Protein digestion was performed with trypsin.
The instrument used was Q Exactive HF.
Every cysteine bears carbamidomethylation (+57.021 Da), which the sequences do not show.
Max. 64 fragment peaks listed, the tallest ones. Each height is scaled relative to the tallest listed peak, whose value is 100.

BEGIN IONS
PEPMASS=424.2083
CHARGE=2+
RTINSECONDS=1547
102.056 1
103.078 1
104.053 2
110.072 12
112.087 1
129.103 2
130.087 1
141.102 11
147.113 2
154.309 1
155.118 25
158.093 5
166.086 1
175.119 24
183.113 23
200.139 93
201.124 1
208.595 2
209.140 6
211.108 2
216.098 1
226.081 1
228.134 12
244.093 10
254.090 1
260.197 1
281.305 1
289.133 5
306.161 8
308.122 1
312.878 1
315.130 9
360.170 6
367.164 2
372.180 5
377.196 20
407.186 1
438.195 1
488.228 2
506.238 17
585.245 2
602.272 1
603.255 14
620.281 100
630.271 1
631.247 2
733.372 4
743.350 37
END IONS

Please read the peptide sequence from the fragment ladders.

At charge 2+, a precursor m/z of 424.2083 gives a neutral mass of 846.402 Da.

y-ion ladder, read starting at the C-terminus, from H2O plus a proton (19.018):
y1 175.119: +156.101 = R
y2 306.161: +131.042 = M
y3 377.196: +71.035 = A
y4 506.238: +129.042 = E
y5 620.281: +114.043 = N
y6 733.372: +113.091 = L/I
MH+ - last y ion: 114.04 = N

The matched peptide is NINEAMR, calculated mass 846.402 Da. The ladders do not distinguish L from I.

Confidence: 99%
Marked peaks: 102.056 Imm-E, 104.053 Imm-M, 112.087 Imm-R-NH3, 158.093 y1-NH3, 175.119 y1, 200.139 a2, 211.108 b2-NH3, 216.098 int(NE-CO), 226.081 int(NE-H2O), 228.134 b2, 244.093 int(NE), 289.133 y2-NH3, 306.161 y2, 315.130 int(NEA), 360.170 y3-NH3, 377.196 y3, 488.228 y4-H2O, 506.238 y4, 602.272 y5-H2O, 603.255 y5-NH3, 620.281 y5, 733.372 y6